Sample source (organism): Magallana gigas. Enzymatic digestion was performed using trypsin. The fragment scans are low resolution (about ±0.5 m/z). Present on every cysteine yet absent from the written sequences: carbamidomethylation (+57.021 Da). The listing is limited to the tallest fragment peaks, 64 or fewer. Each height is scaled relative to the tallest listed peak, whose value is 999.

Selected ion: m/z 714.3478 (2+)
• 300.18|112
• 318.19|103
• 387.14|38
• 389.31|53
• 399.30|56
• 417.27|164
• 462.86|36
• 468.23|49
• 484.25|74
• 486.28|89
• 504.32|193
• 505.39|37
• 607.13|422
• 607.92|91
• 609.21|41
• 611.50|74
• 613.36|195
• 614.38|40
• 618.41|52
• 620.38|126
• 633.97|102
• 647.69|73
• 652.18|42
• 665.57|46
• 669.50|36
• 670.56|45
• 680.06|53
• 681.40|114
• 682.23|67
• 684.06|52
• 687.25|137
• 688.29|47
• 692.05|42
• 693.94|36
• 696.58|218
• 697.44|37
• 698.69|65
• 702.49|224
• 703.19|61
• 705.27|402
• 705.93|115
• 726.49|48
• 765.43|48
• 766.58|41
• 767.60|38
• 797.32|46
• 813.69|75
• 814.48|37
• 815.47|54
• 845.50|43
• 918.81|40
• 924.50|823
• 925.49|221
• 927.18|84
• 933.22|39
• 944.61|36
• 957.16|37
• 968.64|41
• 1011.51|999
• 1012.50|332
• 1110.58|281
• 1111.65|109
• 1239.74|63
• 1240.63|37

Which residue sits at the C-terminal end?
K, that is, lysine.

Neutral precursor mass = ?
Mass (neutral) 1426.681 Da, computed as (m/z − 1.00728) × 2.

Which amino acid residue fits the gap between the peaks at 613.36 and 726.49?
Between the peaks lies a gap of 113.13, matching leucine or isoleucine (L/I), for which the residue mass is 113.08.

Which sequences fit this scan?
STEVSPTIEYSSK
P(correct): 0.99
Other candidates: n/a

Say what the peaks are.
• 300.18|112 b3-H2O
• 318.19|103 b3
• 387.14|38 unknown
• 389.31|53 a4
• 399.30|56 b4-H2O
• 417.27|164 b4
• 462.86|36 y8²⁺
• 468.23|49 unknown
• 484.25|74 y4
• 486.28|89 b5-H2O
• 504.32|193 b5
• 505.39|37 b5 13C
• 607.13|422 unknown
• 607.92|91 unknown
• 609.21|41 unknown
• 611.50|74 unknown
• 613.36|195 y5
• 614.38|40 y5 13C
• 618.41|52 unknown
• 620.38|126 y11²⁺
• 633.97|102 unknown
• 647.69|73 unknown
• 652.18|42 unknown
• 665.57|46 unknown
• 669.50|36 unknown
• 670.56|45 unknown
• 680.06|53 unknown
• 681.40|114 unknown
• 682.23|67 unknown
• 684.06|52 unknown
• 687.25|137 unknown
• 688.29|47 unknown
• 692.05|42 unknown
• 693.94|36 unknown
• 696.58|218 unknown
• 697.44|37 unknown
• 698.69|65 unknown
• 702.49|224 b7
• 703.19|61 unknown
• 705.27|402 precursor-H2O²⁺
• 705.93|115 unknown
• 726.49|48 y6
• 765.43|48 unknown
• 766.58|41 unknown
• 767.60|38 unknown
• 797.32|46 unknown
• 813.69|75 unknown
• 814.48|37 unknown
• 815.47|54 b8
• 845.50|43 unknown
• 918.81|40 unknown
• 924.50|823 y8
• 925.49|221 y8 13C
• 927.18|84 unknown
• 933.22|39 unknown
• 944.61|36 b9
• 957.16|37 unknown
• 968.64|41 unknown
• 1011.51|999 y9
• 1012.50|332 y9 13C
• 1110.58|281 y10
• 1111.65|109 y10 13C
• 1239.74|63 y11
• 1240.63|37 y11 13C

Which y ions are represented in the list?
y4, y5, y6, y8, y9, y10 and y11.

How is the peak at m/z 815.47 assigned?
The signal at m/z 815.47 corresponds to b8, namely the first 8 residues (STEVSPTI), charge 1+.

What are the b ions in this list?
b3, b4, b5, b7, b8 and b9.

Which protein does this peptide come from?
Tripartite motif-containing protein 2 (CGI_10001474, K1PT88), residues 226 to 238 (other genes whose proteins hold it: 36).